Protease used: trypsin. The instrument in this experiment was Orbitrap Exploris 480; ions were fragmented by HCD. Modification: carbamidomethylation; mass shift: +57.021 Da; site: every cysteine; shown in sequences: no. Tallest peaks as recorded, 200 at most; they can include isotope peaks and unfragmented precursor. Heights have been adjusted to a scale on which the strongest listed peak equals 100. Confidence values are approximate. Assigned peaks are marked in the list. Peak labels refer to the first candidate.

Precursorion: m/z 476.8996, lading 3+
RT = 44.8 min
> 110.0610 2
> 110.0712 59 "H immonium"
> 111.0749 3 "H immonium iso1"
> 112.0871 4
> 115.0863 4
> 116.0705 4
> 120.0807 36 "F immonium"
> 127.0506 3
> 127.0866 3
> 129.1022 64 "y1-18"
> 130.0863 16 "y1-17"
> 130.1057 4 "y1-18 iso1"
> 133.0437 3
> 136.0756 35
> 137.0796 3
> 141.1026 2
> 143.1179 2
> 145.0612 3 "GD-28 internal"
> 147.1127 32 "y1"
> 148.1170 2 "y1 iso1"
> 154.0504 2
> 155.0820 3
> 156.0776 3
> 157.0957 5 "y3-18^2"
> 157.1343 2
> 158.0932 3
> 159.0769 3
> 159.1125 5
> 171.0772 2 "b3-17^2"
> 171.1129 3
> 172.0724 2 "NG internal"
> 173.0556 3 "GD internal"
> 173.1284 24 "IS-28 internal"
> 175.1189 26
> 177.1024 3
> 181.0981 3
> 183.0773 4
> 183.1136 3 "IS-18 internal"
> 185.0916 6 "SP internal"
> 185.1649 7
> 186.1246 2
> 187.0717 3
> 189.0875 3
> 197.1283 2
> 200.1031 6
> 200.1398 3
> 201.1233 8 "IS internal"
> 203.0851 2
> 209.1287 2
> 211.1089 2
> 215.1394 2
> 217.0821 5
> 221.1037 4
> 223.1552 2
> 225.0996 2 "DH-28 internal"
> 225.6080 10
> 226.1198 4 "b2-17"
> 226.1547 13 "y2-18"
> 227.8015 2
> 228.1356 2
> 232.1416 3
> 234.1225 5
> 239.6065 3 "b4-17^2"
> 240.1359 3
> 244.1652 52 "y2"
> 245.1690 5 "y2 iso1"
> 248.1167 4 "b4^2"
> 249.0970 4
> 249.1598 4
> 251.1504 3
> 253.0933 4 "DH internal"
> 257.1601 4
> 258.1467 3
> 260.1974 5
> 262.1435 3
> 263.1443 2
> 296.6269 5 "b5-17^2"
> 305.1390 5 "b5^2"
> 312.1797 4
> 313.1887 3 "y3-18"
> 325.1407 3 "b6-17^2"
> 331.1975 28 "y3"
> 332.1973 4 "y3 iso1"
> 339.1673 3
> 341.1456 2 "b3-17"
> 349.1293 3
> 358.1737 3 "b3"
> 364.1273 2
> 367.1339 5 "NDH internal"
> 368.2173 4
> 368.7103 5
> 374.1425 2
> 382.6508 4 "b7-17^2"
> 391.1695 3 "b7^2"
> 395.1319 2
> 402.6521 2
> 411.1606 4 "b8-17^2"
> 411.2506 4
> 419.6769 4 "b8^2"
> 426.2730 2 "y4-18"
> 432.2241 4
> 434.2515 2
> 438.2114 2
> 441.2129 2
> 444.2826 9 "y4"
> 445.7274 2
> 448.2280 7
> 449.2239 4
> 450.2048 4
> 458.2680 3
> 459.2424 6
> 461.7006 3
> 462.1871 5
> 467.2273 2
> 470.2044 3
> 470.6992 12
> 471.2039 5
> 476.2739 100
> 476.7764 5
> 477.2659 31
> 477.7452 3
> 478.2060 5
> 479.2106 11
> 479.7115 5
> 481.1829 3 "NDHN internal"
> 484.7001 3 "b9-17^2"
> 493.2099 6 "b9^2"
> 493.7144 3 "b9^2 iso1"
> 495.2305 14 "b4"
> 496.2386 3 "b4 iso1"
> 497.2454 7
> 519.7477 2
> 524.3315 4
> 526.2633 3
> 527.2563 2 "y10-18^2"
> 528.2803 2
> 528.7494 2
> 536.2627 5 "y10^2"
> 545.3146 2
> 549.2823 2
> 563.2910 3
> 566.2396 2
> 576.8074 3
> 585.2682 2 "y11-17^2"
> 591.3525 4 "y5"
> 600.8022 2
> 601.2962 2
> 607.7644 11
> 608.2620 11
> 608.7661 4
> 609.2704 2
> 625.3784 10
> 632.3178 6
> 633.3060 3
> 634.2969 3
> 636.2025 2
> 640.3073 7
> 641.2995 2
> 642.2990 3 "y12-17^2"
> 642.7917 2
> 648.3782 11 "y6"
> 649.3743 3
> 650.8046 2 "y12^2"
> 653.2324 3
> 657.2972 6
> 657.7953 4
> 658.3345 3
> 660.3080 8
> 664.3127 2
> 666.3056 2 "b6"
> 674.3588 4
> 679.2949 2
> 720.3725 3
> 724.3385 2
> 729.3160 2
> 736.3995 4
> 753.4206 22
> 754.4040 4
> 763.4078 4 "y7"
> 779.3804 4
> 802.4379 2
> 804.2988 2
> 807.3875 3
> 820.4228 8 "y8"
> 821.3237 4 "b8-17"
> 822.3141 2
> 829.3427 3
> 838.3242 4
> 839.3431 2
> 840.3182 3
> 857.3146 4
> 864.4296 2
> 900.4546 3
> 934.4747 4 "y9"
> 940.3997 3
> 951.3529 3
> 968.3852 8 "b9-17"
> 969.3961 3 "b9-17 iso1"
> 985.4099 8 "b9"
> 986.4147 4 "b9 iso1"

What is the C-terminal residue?
Lysine (K)

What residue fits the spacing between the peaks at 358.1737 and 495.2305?
A gap of 137.0568 fits histidine (H), residue mass 137.0589.

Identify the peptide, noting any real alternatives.
1. KNDHNGDGFISPK - almost certain, 99%

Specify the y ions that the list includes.
y1, y2, y3, y4, y5, y6, y7, y8, y9, y10 and y12.

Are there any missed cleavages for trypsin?
Yes; the enzyme missed 1, after K1.

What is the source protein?
Peptidyl-prolyl cis-trans isomerase FKBP7 (Fkbp7, O54998), residues 196 to 208.